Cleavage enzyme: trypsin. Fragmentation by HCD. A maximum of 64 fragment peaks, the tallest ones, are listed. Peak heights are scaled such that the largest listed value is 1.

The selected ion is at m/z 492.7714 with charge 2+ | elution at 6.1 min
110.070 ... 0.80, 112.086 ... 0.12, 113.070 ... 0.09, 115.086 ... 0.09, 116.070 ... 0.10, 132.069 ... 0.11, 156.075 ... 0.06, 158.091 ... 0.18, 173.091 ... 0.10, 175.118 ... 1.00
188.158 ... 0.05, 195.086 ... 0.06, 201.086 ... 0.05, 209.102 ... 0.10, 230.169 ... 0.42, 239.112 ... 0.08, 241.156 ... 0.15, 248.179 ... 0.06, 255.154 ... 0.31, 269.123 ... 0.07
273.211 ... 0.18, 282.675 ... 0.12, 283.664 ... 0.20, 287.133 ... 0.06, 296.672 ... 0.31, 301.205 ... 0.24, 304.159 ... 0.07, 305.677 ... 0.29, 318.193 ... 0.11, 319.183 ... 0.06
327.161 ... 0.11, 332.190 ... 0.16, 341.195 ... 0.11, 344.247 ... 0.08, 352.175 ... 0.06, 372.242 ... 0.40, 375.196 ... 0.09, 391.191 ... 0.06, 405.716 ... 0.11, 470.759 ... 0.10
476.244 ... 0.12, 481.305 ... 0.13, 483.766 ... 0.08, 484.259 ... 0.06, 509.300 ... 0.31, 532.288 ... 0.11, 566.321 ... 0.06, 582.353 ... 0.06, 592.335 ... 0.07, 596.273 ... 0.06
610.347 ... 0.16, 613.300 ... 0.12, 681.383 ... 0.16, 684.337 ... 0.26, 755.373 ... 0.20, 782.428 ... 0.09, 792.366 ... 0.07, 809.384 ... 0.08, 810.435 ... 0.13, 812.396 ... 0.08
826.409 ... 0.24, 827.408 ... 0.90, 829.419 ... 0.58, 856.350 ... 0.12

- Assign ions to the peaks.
  175.12 y1
304.16 y2
375.20 y3
476.24 y4
613.30 y5
684.34 y6
301.21 b1
372.24 b2
509.30 b3
610.35 b4
305.68 b4++
681.38 b5
341.20 b5++
405.72 b6++
158.09 y1-NH3
287.13 y2-NH3
596.27 y5-NH3
592.34 b4-H2O
296.67 b4-H2O++
332.19 b5-H2O++
273.21 a1
344.25 a2
481.31 a3
582.35 a4
483.77 prec-H2O++
484.26 prec-NH3++
173.09 internal TA
201.09 internal AE
209.10 internal AH
239.11 internal HT
110.07 imm(H)
112.09 imm(R-NH3)
230.17 intact tag

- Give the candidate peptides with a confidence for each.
  1) [+229.1629]-AAHTAER | 99%

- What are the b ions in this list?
  b1, b2, b3, b4, b5 and b6.